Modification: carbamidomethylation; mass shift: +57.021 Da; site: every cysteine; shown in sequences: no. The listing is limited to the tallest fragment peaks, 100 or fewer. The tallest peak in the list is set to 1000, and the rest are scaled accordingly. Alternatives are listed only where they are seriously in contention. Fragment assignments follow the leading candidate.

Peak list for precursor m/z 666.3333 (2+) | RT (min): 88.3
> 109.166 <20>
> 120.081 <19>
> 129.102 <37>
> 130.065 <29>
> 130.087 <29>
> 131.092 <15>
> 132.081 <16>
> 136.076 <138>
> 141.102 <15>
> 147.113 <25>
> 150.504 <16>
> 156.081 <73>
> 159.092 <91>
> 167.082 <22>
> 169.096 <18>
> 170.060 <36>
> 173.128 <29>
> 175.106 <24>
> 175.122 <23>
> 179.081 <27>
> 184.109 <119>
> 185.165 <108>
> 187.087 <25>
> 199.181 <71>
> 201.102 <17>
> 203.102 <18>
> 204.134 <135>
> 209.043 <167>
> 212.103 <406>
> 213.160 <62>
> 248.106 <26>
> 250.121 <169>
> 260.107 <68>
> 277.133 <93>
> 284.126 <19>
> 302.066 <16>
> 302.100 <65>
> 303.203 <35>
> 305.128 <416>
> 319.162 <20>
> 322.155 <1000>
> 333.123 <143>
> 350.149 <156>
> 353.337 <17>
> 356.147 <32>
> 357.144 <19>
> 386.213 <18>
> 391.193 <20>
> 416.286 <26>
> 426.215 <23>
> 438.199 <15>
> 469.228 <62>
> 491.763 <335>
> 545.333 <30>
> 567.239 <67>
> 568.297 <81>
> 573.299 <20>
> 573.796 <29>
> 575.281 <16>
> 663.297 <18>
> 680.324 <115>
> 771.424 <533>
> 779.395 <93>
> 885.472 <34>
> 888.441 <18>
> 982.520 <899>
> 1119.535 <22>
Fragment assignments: 129.102 [y1-H2O], 130.087 [y1-NH3], 136.076 [immonium Y], 147.113 [y1], 159.092 [immonium W], 184.109 [int PN-CO], 185.165 [int LV-CO], 204.134 [y2], 212.103 [int PN], 213.160 [int LV], 303.203 [y3], 322.155 [a2], 350.149 [b2], 356.147 [int PEE], 386.213 [y7 2+], 416.286 [y4], 438.199 [int PNPE], 469.228 [int PEEL], 491.763 [y9 2+], 545.333 [y5], 567.239 [int PNPEE], 568.297 [int PEELV], 573.299 [y10 2+], 680.324 [int PNPEEL], 771.424 [y7], 885.472 [y8], 982.520 [y9]
Plausible peptides:
- WYPNPEELVGK, probability 99%
Mods: none
Theoretical neutral mass: 1330.6558 Da
Protein: Methionine--tRNA ligase (metG, A0A3Q8C8S7)
Protein positions: 625-635
Taxon: Liquorilactobacillus hordei
Precursor neutral mass: 1330.652 Da
Stretches of unproven order: P5-E6

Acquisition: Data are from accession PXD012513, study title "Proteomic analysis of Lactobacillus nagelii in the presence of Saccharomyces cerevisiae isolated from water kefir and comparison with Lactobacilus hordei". The sample: organism: Liquorilactobacillus hordei; strain: TMW 1.1822; material: whole culture cells; treatment: none (single culture); time: 10 hour; medium: water kefir medium. Peptides were generated by digestion with trypsin. Recorded with HCD fragmentation (instrument: Q Exactive HF).